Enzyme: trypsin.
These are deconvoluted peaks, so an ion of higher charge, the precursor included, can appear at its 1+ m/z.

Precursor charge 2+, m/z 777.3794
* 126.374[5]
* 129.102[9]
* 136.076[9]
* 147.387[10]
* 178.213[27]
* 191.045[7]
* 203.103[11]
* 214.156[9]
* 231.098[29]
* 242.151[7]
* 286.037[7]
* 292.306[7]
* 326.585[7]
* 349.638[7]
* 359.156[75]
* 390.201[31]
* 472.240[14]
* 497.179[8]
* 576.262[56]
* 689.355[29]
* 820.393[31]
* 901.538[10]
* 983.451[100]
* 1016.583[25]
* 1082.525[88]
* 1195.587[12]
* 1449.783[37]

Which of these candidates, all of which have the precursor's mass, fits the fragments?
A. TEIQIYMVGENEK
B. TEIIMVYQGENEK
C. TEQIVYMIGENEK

C. Matched b and y ions per candidate: 5 for A, 3 for B and 10 for C.

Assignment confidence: 99%
Fragment matches: y1-H2O at 129.102, immonium Y at 136.076, a2 at 203.103, internal QI-CO at 214.156, b2 at 231.098, internal QI at 242.151, b3 at 359.156, y3 at 390.201, b4 at 472.240, y5 at 576.262, y6 at 689.355, y7 at 820.393, y8 at 983.451, y9 at 1082.525, y10 at 1195.587